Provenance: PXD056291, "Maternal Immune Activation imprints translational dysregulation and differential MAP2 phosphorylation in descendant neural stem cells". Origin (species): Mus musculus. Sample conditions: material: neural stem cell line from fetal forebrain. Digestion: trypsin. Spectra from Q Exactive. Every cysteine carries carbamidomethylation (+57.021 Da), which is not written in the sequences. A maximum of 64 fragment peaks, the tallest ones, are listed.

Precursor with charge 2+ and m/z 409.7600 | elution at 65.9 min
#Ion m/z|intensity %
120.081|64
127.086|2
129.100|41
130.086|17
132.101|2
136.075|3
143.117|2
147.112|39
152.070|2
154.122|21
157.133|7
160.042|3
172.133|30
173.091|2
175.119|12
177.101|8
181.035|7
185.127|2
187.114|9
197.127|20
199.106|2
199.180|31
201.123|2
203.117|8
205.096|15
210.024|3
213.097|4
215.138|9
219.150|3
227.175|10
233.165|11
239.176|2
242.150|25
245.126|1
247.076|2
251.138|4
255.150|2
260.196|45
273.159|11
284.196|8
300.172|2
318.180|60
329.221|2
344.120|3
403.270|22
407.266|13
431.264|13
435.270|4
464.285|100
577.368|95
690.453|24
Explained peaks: immonium F = 120.081, y1-H2O = 129.100, y1-NH3 = 130.086, y1 = 147.112, int(AI-CO) = 157.133, int(GF-CO) = 177.101, int(AI) = 185.127, int(II-CO) = 199.180, int(GF) = 205.096, int(II) = 227.175, b3 = 242.150, y2 = 260.196, int(IIG) = 284.196, int(IGF) = 318.180, y3 = 407.266, int(IIGF) = 431.264, y4 = 464.285, y5 = 577.368, y6 = 690.453
Peptide: GAIIGFLK (firm)
Modifications: none; Molecular formula: C40H67N9O9; Theoretical neutral mass: 817.5062 Da; Precursor mass error: -0.9 ppm; Intensity explained: 75%; Bonds covered: 6 of 7; Protein: Alpha-tubulin N-acetyltransferase 1 (Atat1, Q8K341); Location: 91-98